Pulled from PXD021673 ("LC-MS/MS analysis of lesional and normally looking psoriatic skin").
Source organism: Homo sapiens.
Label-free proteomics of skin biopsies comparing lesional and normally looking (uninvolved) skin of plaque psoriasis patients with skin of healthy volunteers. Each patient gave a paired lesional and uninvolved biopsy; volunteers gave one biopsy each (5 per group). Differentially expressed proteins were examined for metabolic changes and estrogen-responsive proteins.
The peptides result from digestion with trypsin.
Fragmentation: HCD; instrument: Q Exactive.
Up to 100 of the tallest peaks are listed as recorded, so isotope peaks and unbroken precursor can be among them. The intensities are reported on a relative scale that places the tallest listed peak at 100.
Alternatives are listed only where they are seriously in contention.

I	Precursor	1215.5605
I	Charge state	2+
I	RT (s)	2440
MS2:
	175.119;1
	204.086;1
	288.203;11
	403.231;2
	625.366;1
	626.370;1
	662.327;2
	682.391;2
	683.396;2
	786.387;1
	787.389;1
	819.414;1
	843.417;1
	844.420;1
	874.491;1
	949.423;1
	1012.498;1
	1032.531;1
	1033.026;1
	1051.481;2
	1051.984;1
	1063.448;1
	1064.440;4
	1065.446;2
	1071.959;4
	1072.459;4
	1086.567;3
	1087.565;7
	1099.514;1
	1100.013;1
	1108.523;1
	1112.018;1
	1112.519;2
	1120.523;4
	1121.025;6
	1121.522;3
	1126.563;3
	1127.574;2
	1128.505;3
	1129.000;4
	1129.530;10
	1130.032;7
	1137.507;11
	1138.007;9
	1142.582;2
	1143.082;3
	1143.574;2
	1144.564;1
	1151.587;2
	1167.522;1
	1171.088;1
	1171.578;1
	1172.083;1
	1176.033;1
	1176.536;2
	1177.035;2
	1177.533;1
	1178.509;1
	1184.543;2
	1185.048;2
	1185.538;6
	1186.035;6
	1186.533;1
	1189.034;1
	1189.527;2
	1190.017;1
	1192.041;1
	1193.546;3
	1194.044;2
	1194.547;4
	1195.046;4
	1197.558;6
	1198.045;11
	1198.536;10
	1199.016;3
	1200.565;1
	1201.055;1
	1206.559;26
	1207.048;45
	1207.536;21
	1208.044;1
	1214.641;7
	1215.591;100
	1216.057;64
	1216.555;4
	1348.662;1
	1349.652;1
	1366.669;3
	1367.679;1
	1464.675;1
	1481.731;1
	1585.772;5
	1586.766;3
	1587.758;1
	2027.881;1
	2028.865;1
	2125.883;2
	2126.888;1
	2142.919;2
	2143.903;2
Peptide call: GDFSSANNRDNTYNRVSEDLR
Reliability: 99%
Other contenders: none found
Modified residues: none; Calculated mass: 2429.0956 Da; Precursor mass error: +4.5 ppm; Bond coverage: 10 of 20; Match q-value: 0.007; Organism: Homo sapiens; Precursor neutral mass: 2429.106 Da; Stretches of unproven order: G1-D2, F3-S4, S5-N8, N11-T12, Y13-N14, R15-E18
Peaks accounted for: 1207.05: parent-NH3++, 1206.56: parent-H2O++, 288.20: y2, 1129.53: y19++, 1130.03: y19++ M+1, 1121.03: y19-NH3++, 1071.96: b19++, 1064.44: b10, 1072.46: b19++ M+1, 1129.00: b20++ M+1, 1120.52: y19-H2O++, 1128.51: b20++, 1366.67: y11, 1121.52: y19-NH3++ M+1, 1151.59: y9, 2142.92: b19, 2125.88: b19-NH3, 403.23: y3, 1065.45: b10 M+1, 1349.65: y11-NH3, 874.49: y7, 175.12: y1, 949.42: b9, 819.41: y13++, 2126.89: b19-NH3 M+1, 1178.51: y20-NH3++, 1063.45: b19-NH3++, 2027.88: b18, 1348.66: y11-H2O, 1464.68: y12-NH3, 1012.50: y17++, 1367.68: y11 M+1